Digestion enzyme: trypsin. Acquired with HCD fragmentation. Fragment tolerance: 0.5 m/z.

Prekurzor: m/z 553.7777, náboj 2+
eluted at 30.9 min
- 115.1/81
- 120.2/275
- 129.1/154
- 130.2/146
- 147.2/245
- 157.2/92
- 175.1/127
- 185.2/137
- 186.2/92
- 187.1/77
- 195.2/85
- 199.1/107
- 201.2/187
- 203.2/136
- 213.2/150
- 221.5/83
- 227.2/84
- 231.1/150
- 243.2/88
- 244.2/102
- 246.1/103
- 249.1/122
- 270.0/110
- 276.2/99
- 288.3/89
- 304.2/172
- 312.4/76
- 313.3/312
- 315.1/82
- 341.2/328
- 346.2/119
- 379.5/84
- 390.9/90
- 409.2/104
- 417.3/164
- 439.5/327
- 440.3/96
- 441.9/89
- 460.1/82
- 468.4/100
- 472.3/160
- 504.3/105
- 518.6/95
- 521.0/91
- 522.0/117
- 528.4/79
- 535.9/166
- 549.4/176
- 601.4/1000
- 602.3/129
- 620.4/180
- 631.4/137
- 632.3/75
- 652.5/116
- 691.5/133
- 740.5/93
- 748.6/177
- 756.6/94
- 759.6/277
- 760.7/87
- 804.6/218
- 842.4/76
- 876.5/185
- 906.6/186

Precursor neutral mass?
1105.541 Da; that is (m/z − 1.00728) times 2.

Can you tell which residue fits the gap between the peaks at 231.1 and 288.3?
The step is 57.2; glycine (G) has residue mass 57.0 and matches it.

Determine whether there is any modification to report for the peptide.
No, none.

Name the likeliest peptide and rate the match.
1. ETGAFPSAAQK [secure, 99%]

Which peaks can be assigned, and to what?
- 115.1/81 [?]
- 120.2/275 [immonium F]
- 129.1/154 [y1-H2O]
- 130.2/146 [?]
- 147.2/245 [y1]
- 157.2/92 [?]
- 175.1/127 [?]
- 185.2/137 [?]
- 186.2/92 [?]
- 187.1/77 [?]
- 195.2/85 [?]
- 199.1/107 [?]
- 201.2/187 [?]
- 203.2/136 [a2]
- 213.2/150 [b2-H2O]
- 221.5/83 [?]
- 227.2/84 [?]
- 231.1/150 [b2]
- 243.2/88 [?]
- 244.2/102 [?]
- 246.1/103 [?]
- 249.1/122 [?]
- 270.0/110 [?]
- 276.2/99 [?]
- 288.3/89 [b3]
- 304.2/172 [?]
- 312.4/76 [?]
- 313.3/312 [?]
- 315.1/82 [?]
- 341.2/328 [b4-H2O]
- 346.2/119 [y3]
- 379.5/84 [?]
- 390.9/90 [?]
- 409.2/104 [?]
- 417.3/164 [y4]
- 439.5/327 [?]
- 440.3/96 [?]
- 441.9/89 [?]
- 460.1/82 [?]
- 468.4/100 [?]
- 472.3/160 [?]
- 504.3/105 [y5]
- 518.6/95 [?]
- 521.0/91 [?]
- 522.0/117 [?]
- 528.4/79 [?]
- 535.9/166 [?]
- 549.4/176 [?]
- 601.4/1000 [y6]
- 602.3/129 [y6 13C]
- 620.4/180 [?]
- 631.4/137 [?]
- 632.3/75 [?]
- 652.5/116 [?]
- 691.5/133 [?]
- 740.5/93 [?]
- 748.6/177 [?]
- 756.6/94 [?]
- 759.6/277 [?]
- 760.7/87 [?]
- 804.6/218 [?]
- 842.4/76 [?]
- 876.5/185 [y9]
- 906.6/186 [?]

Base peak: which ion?
m/z 601.4 is due to y6, that is, the last 6 residues (PSAAQK), charge 1+.

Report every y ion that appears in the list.
y1, y3, y4, y5, y6 and y9.

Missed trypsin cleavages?
The peptide contains none.

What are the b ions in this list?
b2 and b3.